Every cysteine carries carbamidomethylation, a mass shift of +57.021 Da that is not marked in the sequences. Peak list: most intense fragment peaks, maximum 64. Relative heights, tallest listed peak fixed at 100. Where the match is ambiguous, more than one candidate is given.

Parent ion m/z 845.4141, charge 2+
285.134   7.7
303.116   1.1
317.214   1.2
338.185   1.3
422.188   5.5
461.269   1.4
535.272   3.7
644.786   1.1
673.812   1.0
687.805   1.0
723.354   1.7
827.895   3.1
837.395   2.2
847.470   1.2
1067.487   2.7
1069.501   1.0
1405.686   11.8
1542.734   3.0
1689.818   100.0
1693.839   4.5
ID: FHHISTDEVYGSLGK (0.99)
PTMs: none | Elemental formula: C76H112N20O24 | Calculated monoisotopic mass: 1688.8158 Da | Precursor error: -1.3 ppm | Explained intensity: 87% | Bonds covered: 7 of 14 | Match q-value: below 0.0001 | Taxon: Akkermansia muciniphila | Measured neutral mass: 1688.814 Da
Interpreted peaks:
m/z 285.134: b2
m/z 317.214: y3
m/z 422.188: b3
m/z 461.269: y5
m/z 535.272: b4
m/z 723.354: b6
m/z 1405.686: y13
m/z 1542.734: y14
m/z 1689.818: precursor

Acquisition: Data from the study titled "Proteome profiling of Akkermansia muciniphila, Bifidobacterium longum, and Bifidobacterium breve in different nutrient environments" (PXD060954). Origin (species): Akkermansia muciniphila ATCC BAA-835. Sample details: strain: ATCC BAA-835; treatment: monoculture; medium: BHI base medium; material: cell pellet; time: 24 h. The peptides result from digestion with trypsin. Which instrument? timsTOF Pro.